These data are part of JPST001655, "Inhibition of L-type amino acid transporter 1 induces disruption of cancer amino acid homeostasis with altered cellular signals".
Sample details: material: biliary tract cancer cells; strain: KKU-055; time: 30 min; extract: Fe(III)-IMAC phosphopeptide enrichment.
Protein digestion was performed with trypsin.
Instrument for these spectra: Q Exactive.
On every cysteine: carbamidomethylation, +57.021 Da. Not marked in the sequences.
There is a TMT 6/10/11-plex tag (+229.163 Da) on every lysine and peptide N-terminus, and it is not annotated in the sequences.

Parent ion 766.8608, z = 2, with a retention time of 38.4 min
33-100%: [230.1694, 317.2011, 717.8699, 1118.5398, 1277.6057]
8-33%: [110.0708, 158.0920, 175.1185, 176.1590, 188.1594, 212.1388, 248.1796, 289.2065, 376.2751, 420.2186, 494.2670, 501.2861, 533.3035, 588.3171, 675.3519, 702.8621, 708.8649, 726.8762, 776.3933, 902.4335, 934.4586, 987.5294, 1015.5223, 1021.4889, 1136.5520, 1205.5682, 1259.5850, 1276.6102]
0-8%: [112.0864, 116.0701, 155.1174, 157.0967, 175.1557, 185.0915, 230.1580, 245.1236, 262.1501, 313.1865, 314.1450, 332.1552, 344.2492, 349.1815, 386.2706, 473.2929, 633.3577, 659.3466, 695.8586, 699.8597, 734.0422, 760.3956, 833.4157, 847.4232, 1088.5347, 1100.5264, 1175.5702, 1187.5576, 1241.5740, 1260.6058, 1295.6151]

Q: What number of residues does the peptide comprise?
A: Residue count: 13.

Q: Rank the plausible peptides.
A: SPSSSTGS[Phospho]IASSR 99%

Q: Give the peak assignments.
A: [(112.09, "imm R-NH3"), (157.10, "internal PS-CO"), (158.09, "y1-NH3"), (175.12, "y1"), (185.09, "internal PS"), (230.17, "intact tag"), (245.12, "y2-NH3"), (262.15, "y2"), (289.21, "a1"), (317.20, "b1"), (332.16, "y3-NH3"), (349.18, "y3"), (420.22, "y4"), (473.29, "a3"), (501.29, "b3"), (533.30, "y5"), (588.32, "b4"), (659.35, "y7-H3PO4"), (675.35, "b5"), (717.87, "precursor-H3PO4 2+"), (760.40, "y8-H3PO4"), (776.39, "b6"), (833.42, "b7"), (847.42, "y9-H3PO4"), (902.43, "b8-H3PO4"), (934.46, "y10-H3PO4"), (1015.52, "b9-H3PO4"), (1021.49, "y11-H3PO4"), (1118.54, "y12-H3PO4")]

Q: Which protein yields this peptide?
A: Disintegrin and metalloproteinase domain-containing protein 22 (ADAM22, Q9P0K1), residues 866 to 878.